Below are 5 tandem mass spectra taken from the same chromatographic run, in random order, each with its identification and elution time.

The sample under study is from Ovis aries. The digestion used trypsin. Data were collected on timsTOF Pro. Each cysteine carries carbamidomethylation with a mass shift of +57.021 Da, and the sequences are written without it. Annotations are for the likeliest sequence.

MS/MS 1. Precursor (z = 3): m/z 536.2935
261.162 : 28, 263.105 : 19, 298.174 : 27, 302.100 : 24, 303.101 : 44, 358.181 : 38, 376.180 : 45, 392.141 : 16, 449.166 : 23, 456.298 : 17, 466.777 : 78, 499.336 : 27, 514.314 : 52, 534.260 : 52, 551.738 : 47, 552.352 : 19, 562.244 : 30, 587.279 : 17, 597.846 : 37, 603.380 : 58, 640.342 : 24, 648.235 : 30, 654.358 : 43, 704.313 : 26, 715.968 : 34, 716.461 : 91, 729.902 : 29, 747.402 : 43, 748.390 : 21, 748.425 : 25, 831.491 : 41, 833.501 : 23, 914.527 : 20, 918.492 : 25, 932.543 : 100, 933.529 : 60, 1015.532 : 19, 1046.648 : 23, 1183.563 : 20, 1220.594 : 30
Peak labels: 603.38 is y5; 716.46 is y6 +L; 831.49 is y7 +D; 932.54 is y8 +T; 466.78 is y8 2+; 654.36 is y11 2+ +DFL; 747.40 is y13 2+ +GE; 562.24 is b5; 914.53 is y8-H2O; 514.31 is y9-H2O 2+; 302.10 is internal GED; 392.14 is internal EDF; 449.17 is internal GEDF
Peptide candidates:
* IGEDFLTDLSQLKK (secure)
RT (min): 41.4

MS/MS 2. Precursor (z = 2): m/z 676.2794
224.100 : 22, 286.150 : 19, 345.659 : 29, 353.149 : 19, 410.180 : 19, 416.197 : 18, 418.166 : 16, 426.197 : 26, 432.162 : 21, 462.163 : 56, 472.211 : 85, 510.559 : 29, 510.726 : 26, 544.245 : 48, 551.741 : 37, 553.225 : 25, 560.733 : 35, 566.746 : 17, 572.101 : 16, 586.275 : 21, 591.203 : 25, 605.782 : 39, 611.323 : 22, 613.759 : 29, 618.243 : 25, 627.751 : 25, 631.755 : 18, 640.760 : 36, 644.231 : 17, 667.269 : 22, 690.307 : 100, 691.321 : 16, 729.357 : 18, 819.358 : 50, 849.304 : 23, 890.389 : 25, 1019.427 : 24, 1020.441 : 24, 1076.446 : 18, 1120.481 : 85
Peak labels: 472.21 is y3 +CHR; 690.31 is y5 +FA; 345.66 is y5 2+; 819.36 is y6 +E; 410.18 is y6 2+; 890.39 is y7 +A; 1019.43 is y8 +E; 1120.48 is y9 +T; 560.73 is y9 2+; 640.76 is y10 2+ +C; 462.16 is b4; 551.74 is y9-H2O 2+; 631.76 is y10-H2O 2+; 644.23 is b6-H2O; 667.27 is precursor-H2O 2+
Peptide candidates:
* ACTEAEFACHR (secure)
RT (min): 9.5

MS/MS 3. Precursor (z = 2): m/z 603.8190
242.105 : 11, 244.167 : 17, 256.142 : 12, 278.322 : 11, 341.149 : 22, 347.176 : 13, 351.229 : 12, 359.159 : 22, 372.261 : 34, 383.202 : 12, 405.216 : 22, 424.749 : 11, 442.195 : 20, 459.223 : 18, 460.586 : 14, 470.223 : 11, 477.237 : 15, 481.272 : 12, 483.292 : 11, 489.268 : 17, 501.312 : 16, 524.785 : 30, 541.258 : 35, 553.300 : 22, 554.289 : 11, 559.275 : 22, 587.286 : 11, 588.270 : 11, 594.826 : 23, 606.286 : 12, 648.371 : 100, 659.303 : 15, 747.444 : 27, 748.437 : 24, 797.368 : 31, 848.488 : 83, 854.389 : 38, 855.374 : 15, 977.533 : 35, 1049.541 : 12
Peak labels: 244.17 is y2 +PK; 372.26 is y3 +K; 501.31 is y4 +E; 648.37 is y5 +F; 747.44 is y6 +V; 848.49 is y7 +T; 424.75 is y7 2+; 977.53 is y8 +E; 489.27 is y8 2+; 524.79 is y9 2+ +A; 553.30 is y10 2+ +G; 359.16 is b4; 559.28 is b6 +TV; 483.29 is y4-H2O; 341.15 is b4-H2O; 442.20 is b5-H2O; 541.26 is b6-H2O; 594.83 is precursor-H2O 2+; 405.22 is internal FEK; 477.24 is internal ETVF
Peptide candidates:
* TGAETVFEKPK (secure)
RT (min): 11.7

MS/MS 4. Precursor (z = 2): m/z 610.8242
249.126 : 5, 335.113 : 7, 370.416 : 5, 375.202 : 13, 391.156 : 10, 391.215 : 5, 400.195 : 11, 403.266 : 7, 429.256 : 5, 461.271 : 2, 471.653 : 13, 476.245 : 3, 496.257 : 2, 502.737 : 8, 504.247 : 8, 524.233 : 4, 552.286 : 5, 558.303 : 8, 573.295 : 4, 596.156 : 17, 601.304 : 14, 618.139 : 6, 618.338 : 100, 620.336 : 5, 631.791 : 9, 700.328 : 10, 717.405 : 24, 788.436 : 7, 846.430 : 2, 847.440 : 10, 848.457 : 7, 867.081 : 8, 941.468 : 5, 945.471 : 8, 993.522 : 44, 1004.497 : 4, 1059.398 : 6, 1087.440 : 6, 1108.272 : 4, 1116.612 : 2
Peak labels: 618.34 is y5; 717.41 is y6 +V; 993.52 is y8 +FE; 375.20 is b3 +NIF; 504.25 is b4 +E; 847.44 is b7 +VPF; 601.30 is y5-NH3
Peptide candidates:
* NIFEVPFQAR (secure)
RT (min): 40.1

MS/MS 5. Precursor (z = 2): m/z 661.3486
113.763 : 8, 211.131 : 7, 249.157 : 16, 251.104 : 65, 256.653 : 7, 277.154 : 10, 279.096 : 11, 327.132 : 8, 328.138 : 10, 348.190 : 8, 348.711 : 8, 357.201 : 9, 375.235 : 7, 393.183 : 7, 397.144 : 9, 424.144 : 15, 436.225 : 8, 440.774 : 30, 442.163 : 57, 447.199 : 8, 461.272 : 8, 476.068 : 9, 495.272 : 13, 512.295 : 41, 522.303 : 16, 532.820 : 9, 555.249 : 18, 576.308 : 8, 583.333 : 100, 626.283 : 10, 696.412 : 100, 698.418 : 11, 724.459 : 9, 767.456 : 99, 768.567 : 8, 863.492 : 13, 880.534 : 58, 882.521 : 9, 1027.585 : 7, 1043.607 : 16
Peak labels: 375.24 is y3 +TVR; 512.30 is y4 +H; 583.33 is y5 +A; 696.41 is y6 +L; 348.71 is y6 2+; 767.46 is y7 +A; 880.53 is y8 +L; 440.77 is y8 2+; 1043.61 is y9 +Y; 522.30 is y9 2+; 279.10 is b2 +DY; 442.16 is b3 +Y; 555.25 is b4 +L; 626.28 is b5 +A; 495.27 is y4-NH3; 424.14 is b3-H2O; 251.10 is a2; 277.15 is internal YL; 327.13 is internal YY; 348.19 is internal YLA
Peptide candidates:
* DYYLALAHTVR (secure)
RT (min): 29.2